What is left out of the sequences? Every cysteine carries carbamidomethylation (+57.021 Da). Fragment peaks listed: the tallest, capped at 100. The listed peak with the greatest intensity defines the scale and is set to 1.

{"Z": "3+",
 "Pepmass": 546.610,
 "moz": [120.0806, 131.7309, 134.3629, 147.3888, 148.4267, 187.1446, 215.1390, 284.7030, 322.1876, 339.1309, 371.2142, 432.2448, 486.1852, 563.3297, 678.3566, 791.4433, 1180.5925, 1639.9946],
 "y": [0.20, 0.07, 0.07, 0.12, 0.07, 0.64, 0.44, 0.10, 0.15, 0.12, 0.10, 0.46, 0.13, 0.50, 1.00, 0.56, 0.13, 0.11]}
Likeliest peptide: TLFPGDSEIDQLFR
Posterior probability: 90%
Alternative assignments: none close
Formula: C74H112N18O24
Intensity explained: 73%
Bond coverage: 5 of 13
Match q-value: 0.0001
Measured neutral mass: 1636.808 Da
Order taken from the database: T1-L2, F3-E8, Q11-L12, F13-R14
Fragment matches:
ion	m/z
Imm-F	120.08
a(2)	187.14
b(2)	215.14
y(2)	322.19
int PGDSE	486.19
y(4)	563.33
y(5)	678.36
y(6)	791.44

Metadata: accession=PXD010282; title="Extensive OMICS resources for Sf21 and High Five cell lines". The study covers Spodoptera frugiperda and Trichoplusia ni. Recorded for this sample: strain: High Five; material: cells; extract: tryptic peptides, high pH reversed-phase prefractionated; method: MaxQuant Andromeda peak list, HCD FTMS. Proteins were digested with trypsin. The peak lists were processed by MaxQuant, which moves fragments of known charge to their 1+ m/z.